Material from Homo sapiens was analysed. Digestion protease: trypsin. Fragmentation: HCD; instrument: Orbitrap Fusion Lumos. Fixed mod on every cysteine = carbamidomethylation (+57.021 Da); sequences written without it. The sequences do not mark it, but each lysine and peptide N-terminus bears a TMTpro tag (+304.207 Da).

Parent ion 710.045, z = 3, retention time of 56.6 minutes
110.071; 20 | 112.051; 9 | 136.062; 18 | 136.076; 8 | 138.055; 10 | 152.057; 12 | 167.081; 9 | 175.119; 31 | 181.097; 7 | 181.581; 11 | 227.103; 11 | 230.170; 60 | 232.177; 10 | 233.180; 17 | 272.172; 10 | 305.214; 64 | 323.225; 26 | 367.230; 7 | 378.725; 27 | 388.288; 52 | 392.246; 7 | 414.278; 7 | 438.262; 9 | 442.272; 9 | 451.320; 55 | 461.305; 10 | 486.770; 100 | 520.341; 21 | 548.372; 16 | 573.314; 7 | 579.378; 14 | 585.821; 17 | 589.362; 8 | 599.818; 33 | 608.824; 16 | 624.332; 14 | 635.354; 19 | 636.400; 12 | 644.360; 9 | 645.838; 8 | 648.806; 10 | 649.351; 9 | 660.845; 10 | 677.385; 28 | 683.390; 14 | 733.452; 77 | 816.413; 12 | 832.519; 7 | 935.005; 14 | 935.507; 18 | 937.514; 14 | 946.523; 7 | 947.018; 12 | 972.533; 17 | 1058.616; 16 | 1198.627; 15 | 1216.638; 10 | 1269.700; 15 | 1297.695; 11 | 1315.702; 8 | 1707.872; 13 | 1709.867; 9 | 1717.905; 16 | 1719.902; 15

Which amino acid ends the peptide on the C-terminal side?
That is lysine (K).

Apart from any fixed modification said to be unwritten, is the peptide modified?
Yes, as follows: phosphorylation on S6.

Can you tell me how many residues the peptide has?
It contains 13 residues.

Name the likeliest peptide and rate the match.
HSARFS[Phospho]PEVPGQK, 0.99

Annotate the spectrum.
451.320,y1
579.378,y2
636.400,y3
733.452,y4
367.230,y4++
832.519,y5
1058.616,y7
442.272,b1
378.725,b4++
648.806,b8++
972.533,b6-H3PO4
486.770,b6-H3PO4++
1198.627,b8-H3PO4
599.818,b8-H3PO4++
1297.695,b9-H3PO4
649.351,b9-H3PO4++
414.278,a1
677.385,prec-H3PO4+++
110.071,immonium H
305.214,cleaved tag

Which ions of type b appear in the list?
b1, b4 and b8.

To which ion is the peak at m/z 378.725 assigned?
m/z 378.725 is identified as b4++, representing the first 4 residues (HSAR), charge 2+.

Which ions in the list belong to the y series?
y1, y2, y3, y4, y5 and y7.